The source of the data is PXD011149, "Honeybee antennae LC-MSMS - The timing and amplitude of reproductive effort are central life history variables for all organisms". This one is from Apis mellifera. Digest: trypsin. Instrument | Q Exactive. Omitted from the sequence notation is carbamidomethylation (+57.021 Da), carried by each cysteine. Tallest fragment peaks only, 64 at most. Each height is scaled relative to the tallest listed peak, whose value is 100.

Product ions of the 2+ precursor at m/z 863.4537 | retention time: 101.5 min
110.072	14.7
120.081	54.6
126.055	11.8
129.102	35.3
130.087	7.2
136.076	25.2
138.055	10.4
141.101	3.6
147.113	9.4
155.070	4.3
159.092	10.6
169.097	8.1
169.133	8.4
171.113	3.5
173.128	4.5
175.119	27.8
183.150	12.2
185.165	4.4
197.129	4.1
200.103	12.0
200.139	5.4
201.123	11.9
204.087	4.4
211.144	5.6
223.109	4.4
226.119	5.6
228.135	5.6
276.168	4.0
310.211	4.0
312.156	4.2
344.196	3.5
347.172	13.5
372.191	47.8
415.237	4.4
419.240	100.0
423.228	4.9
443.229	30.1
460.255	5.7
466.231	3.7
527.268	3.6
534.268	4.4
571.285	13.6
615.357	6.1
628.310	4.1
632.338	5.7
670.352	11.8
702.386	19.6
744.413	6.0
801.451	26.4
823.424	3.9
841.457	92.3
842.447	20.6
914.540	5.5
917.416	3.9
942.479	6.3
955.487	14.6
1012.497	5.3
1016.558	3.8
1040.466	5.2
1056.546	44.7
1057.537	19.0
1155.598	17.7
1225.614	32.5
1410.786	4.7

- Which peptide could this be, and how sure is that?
  [Gln->pyro-Glu]-QLFAQVTNPPIDPFR
Probability: 99%
Not ruled out: none in contention

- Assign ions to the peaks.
  120.081 → F immonium
173.128 → int. VT-CO
175.119 → y1
183.150 → int. PI-CO
197.129 → a2
200.103 → int. AQ
200.139 → int. QV-CO
201.123 → int. VT
211.144 → int. PI
228.135 → int. QV
344.196 → a3
347.172 → int. FAQ
372.191 → b3
415.237 → a4
419.240 → y3
443.229 → b4
460.255 → int. LFAQ
534.268 → y4
571.285 → b5
670.352 → b6
744.413 → y6
841.457 → y7
955.487 → y8
1056.546 → y9
1155.598 → y10

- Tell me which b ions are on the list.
  b3, b4, b5 and b6.

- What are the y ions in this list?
  y1, y3, y4, y6, y7, y8, y9 and y10.

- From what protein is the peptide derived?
  glutamate synthase (NADH) (LOC413372, A0A7M7L285), residues 551 to 565.